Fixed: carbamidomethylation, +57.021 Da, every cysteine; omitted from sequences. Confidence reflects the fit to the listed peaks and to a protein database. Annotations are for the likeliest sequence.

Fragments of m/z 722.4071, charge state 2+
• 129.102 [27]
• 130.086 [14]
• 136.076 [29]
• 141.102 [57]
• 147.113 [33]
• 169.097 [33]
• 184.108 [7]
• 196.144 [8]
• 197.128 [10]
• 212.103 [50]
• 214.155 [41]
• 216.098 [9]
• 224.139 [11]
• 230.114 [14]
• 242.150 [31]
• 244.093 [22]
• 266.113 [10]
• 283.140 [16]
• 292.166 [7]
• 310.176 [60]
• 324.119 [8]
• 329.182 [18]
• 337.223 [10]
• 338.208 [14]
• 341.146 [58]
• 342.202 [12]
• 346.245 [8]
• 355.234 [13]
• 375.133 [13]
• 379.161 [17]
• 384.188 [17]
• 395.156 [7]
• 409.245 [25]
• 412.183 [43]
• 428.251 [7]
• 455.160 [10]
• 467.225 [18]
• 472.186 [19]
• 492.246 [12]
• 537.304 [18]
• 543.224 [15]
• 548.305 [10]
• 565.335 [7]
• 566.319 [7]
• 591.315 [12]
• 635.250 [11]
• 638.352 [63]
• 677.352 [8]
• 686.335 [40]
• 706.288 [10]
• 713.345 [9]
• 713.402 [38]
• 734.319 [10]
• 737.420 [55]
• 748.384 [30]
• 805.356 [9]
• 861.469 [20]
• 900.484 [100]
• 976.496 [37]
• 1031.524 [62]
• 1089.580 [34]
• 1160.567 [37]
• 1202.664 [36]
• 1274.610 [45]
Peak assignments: y1 (147.11), y3 (346.25), y5 (548.31), y6 (677.35), y7 (748.38), y8 (861.47), y9 (976.50), y10 (1089.58), y11 (1202.66), b2 (242.15), b3 (355.23), y1-H2O (129.10), y1-NH3 (130.09), b2-H2O (224.14), b3-H2O (337.22), b3-NH3 (338.21), b5-H2O (565.34), b5-NH3 (566.32), a2 (214.16), precursor-H2O++ (713.40), ILD internal (342.20)
Candidates:
1) QIILDIAESDKAK (0.99)
Mods: none
Precursor error: +1.1 ppm
Cleavages seen: 9 of 12
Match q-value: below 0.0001
Organism: Sulfurospirillum multivorans
Neutral mass: 1442.800 Da
Residues whose order the peaks leave open: Q1-I2, S9-D10, K11-A12
Likely co-fragmented peptide: APNEMYVTQVYK [z=2] - b2 (169.10), b3 (283.14), y2 (310.18), y3 (409.25), b4 (412.18), y4 (537.30), b5 (543.22), y5 (638.35), b6 (706.29), y6 (737.42), b7 (805.36), y7 (900.48), y8 (1031.52), y9 (1160.57), y10 (1274.61)

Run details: Species in the dataset: Sulfurospirillum multivorans and Sulfurospirillum cavolei NBRC 109482. Recorded for this sample: material: cells; extract: crude extract, short SDS gel cleanup. Digestion enzyme: trypsin. Instrument: Orbitrap Fusion (fragmentation by HCD).